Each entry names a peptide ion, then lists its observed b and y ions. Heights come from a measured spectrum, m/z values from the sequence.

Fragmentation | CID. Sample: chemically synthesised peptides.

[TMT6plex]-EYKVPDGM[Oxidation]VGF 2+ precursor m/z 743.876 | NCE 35
322.18 4 y3+
469.21 2 y4+
509.77 4 b7++
522.28 100 b2+
526.23 5 y5+
583.29 18 b8++
632.83 91 b9++
641.26 3 y6+
650.37 38 b3+
661.34 65 b10++
738.31 10 y7+
749.44 31 b4+
837.38 15 y8+
846.49 1 b5+
961.52 9 b6+
965.48 2 y9+
1018.54 3 b7+
1165.58 5 b8+

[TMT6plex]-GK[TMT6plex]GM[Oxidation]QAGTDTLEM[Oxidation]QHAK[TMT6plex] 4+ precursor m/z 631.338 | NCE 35
292.69 29 y3++
376.28 43 y1+
430.24 29 y5++
447.31 100 y2+
524.30 14 b6++
584.37 57 y3+
601.82 29 y8++
660.85 43 b9++
692.68 29 b15+++
711.38 43 b10++
712.43 14 y4+
716.36 14 b16+++
767.92 86 b11++
832.44 71 b12++
905.96 29 b13++
969.99 29 b14++

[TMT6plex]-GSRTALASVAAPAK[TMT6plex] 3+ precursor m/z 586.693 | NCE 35
272.69 15 y3++
308.21 2 y4++
351.71 1 b5++
376.28 13 y1+
408.25 2 b6++
443.77 4 b7++
447.31 12 y2+
472.29 2 y8++
487.29 16 b8++
528.83 3 y9++
530.32 7 b3+
536.82 40 b9++
544.37 79 y3+
564.35 2 y10++
572.34 89 b10++
607.86 100 b11++
614.88 1 y11++
615.40 18 y4+
656.38 3 b12++
686.44 15 y5+
691.90 4 b13++
785.51 2 y6+
815.49 3 b6+
872.54 2 y7+
886.53 2 b7+
943.58 1 y8+
973.56 3 b8+
1072.63 2 b9+
1143.67 3 b10+
1214.71 6 b11+

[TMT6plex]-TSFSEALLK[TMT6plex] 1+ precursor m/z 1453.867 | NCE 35
489.36 11 y2+
565.32 6 b3+
602.44 10 y3+
652.35 7 b4+
673.48 22 y4+
781.39 42 b5+
802.52 5 y5+
852.43 71 b6+
889.56 13 y6+
965.51 100 b7+
1036.62 11 y7+
1078.60 97 b8+
1123.66 24 y8+

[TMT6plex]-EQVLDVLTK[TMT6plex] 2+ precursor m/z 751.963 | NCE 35
359.21 18 b1+
376.28 20 y1+
459.30 5 y6++
477.32 29 y2+
487.27 30 b2+
572.86 1 y8++
586.34 32 b3+
590.41 32 y3+
689.48 91 y4+
699.42 27 b4+
804.50 34 y5+
814.45 100 b5+
913.52 29 b6+
917.59 37 y6+
1016.66 16 y7+
1026.60 23 b7+
1127.65 18 b8+
1144.71 16 y8+

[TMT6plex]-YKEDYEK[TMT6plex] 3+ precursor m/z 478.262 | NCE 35
253.16 2 y2++
261.17 5 b2++
325.69 12 b3++
334.69 27 y3++
376.28 99 y1+
383.20 58 b4++
392.21 9 y4++
393.23 6 b1+
456.73 39 y5++
464.73 55 b5++
505.32 100 y2+
520.78 19 y6++
521.33 36 b2+
529.26 40 b6++
650.37 17 b3+
668.38 28 y3+
765.40 23 b4+
783.41 8 y4+
928.46 1 b5+

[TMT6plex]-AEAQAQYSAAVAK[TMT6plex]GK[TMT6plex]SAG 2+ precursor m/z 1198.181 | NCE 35
430.25 19 b2+
501.29 12 b3+
591.37 8 y4+
629.35 46 b4+
648.39 40 y5+
659.42 7 y10++
700.38 35 b5+
702.93 4 y11++
784.46 8 y12++
828.44 64 b6+
848.49 19 y13++
874.49 12 b13++
884.01 17 y14++
903.00 10 b14++
948.04 15 y15++
983.56 29 y16++
991.50 47 b7+
1005.65 38 y6+
1048.08 20 y17++
1076.68 100 y7+
1078.54 33 b8+
1081.63 84 b15++
1125.15 66 b16++
1149.57 41 b9+
1160.67 60 b17++
1175.75 52 y8+
1220.61 44 b10+
1246.79 49 y9+
1317.83 22 y10+
1319.68 37 b11+
1390.72 18 b12+
1404.86 59 y11+
1567.92 43 y12+
1695.98 24 y13+
1747.97 18 b13+
1767.02 20 y14+
1805.00 4 b14+
1895.08 6 y15+
1966.11 10 y16+

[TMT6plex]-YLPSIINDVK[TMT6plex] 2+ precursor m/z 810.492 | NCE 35
376.28 16 y1+
393.23 49 b1+
465.79 4 y6++
475.34 59 y2+
506.32 62 b2+
557.84 2 y8++
590.37 5 y3+
603.37 2 b3+
614.38 5 y9++
690.40 7 b4+
704.41 13 y4+
803.49 3 b5+
817.50 10 y5+
916.57 7 b6+
930.58 4 y6+
1017.61 5 y7+
1030.61 2 b7+
1114.67 100 y8+
1145.64 46 b8+
1227.75 17 y9+
1244.71 9 b9+

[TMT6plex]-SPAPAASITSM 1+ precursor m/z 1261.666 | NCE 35
485.29 43 b3+
538.25 4 y5+
582.34 4 b4+
609.29 1 y6+
653.38 40 b5+
724.42 59 b6+
777.38 53 y8+
811.45 86 b7+
848.42 4 y9+
924.54 100 b8+
945.47 86 y10+
1025.58 91 b9+
1112.61 67 b10+

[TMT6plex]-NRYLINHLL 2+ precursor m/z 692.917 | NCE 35
382.24 2 y3+
445.28 1 b5++
496.29 2 y4+
500.31 2 b2+
502.30 10 b6++
521.31 3 y8++
570.83 100 b7++
609.37 1 y5+
627.37 97 b8++
663.38 2 b3+
776.46 3 b4+
885.52 1 y7+
889.55 8 b5+
1003.59 12 b6+
1041.62 1 y8+
1140.65 2 b7+

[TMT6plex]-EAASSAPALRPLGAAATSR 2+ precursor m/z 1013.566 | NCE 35
359.21 11 b1+
430.25 20 b2+
501.29 13 b3+
576.31 1 y6+
588.32 13 b4+
633.33 10 y7+
640.88 11 y13++
675.35 31 b5+
676.39 10 y14++
719.91 3 y15++
746.42 37 y8+
796.95 4 b15++
798.94 8 y17++
832.47 13 b16++
834.46 100 y18++
843.44 49 b7+
882.99 8 b17++
914.48 15 b8+
926.51 31 b18++
1027.56 8 b9+
1183.69 15 y12+
1280.74 6 y13+
1351.78 3 y14+
1393.80 3 b12+
1438.81 1 y15+
1521.86 3 b14+
1667.92 3 y18+
1852.01 7 b18+

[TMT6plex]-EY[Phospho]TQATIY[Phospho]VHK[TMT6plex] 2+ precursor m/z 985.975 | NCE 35
359.21 17 b1+
376.28 47 y1+
513.33 58 y2+
570.80 1 y7++
602.24 15 b2+
612.40 40 y3+
685.36 7 y9++
703.29 13 b3+
798.34 2 b10++
806.87 3 y10++
831.35 33 b4+
855.43 70 y4+
902.39 46 b5+
968.52 100 y5+
1003.43 3 b6+
1069.56 42 y6+
1116.52 15 b7+
1140.60 21 y7+
1268.66 3 y8+
1359.55 21 b8+
1369.71 13 y9+
1458.62 22 b9+
1595.67 32 b10+
1612.74 8 y10+

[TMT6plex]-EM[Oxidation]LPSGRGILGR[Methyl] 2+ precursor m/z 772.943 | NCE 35
246.16 6 y2+
343.23 2 y6++
359.24 18 y3+
371.74 8 y7++
415.25 7 y8++
463.78 8 y9++
472.32 5 y4+
506.25 10 b2+
508.77 9 b7++
520.32 13 y10++
529.35 22 y5+
537.28 2 b8++
593.84 100 y11++
619.33 24 b3+
650.37 7 b10++
678.88 46 b11++
685.45 13 y6+
716.39 10 b4+
803.42 10 b5+
829.50 3 y8+
860.44 6 b6+
926.55 25 y9+
1016.54 12 b7+
1039.64 10 y10+
1073.56 4 b8+
1186.65 11 b9+
1299.73 3 b10+
1356.75 27 b11+